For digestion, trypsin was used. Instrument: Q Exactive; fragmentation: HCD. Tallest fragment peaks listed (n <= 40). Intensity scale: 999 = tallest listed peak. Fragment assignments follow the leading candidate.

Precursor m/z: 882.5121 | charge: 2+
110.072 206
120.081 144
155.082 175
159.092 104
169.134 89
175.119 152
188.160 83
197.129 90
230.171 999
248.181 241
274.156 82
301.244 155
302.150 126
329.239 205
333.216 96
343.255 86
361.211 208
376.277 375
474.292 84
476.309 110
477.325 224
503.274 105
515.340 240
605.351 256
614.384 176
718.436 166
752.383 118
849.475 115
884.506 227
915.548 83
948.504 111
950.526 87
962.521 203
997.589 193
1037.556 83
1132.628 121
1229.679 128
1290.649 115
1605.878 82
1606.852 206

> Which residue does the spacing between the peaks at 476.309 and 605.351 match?
The residue matching the gap of 129.042 is glutamate (E), residue mass 129.043.

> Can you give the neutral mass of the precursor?
The m/z less the proton mass (1.00728), all multiplied by 2, is 1763.010 Da.

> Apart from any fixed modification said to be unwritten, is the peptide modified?
Yes: a TMT 6/10/11-plex tag on the N-terminus and a TMT 6/10/11-plex tag on K11.

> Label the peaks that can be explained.
110.072 is imm H | 120.081 is imm F | 230.171 is cleaved tag | 301.244 is a1 | 329.239 is b1 | 376.277 is y1 | 476.309 is b2 | 477.325 is y2 | 605.351 is b3 | 614.384 is y3 | 718.436 is b4 | 849.475 is b5 | 915.548 is y6 | 950.526 is b6 | 1037.556 is b7 | 1132.628 is b8-H2O

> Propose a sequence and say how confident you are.
(+229.16)-VFELMTSLHTK(+229.16) 99%

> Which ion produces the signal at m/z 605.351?
The ion b3 accounts for m/z 605.351: the first 3 residues (VFE), charge 1+.